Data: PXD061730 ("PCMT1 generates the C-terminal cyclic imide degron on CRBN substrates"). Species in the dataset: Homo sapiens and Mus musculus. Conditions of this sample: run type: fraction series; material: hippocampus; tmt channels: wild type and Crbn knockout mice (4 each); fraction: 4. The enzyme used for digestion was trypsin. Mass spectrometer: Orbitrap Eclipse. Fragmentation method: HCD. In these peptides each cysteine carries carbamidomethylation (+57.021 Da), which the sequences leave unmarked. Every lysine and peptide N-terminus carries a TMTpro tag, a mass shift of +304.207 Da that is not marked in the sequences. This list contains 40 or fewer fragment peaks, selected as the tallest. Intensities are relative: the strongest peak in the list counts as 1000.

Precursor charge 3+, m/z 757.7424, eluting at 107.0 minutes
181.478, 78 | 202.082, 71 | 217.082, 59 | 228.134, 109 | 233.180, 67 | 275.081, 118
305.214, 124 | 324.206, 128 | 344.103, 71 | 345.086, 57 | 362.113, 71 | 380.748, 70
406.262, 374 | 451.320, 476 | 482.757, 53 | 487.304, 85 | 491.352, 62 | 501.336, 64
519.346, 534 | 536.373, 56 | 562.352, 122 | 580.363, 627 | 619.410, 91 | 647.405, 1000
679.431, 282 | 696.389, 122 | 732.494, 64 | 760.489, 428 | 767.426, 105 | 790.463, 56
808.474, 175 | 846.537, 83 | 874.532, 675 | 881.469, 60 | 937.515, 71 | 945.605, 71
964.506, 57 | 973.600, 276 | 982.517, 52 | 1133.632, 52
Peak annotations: 451.320 -> y1 +K, 580.363 -> y2 +E, 679.431 -> y3 +V, 808.474 -> y4 +E, 937.515 -> y5 +E, 406.262 -> b1 +T, 519.346 -> b2 +I, 647.405 -> b3 +Q, 760.489 -> b4 +L, 874.532 -> b5 +N, 973.600 -> b6 +V, 1133.632 -> b7 +C, 562.352 -> y2-H2O, 790.463 -> y4-H2O, 501.336 -> b2-H2O, 491.352 -> a2, 619.410 -> a3, 732.494 -> a4, 846.537 -> a5, 945.605 -> a6, 202.082 -> int NS, 217.082 -> int SE, 228.134 -> int LN, 275.081 -> int CN, 344.103 -> int CNS-H2O, 362.113 -> int CNS, 305.214 -> whole tag
Proposed peptides: {"TIQLNVCNSEEVEK": "near certain"}
PTMs: only the fixed ones | Error: -0.9 ppm | Bond coverage: 12 of 13 | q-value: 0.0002 | Protein's organism: Mus musculus | Measured neutral mass: 2270.205 Da | Order taken from the database: N8-S9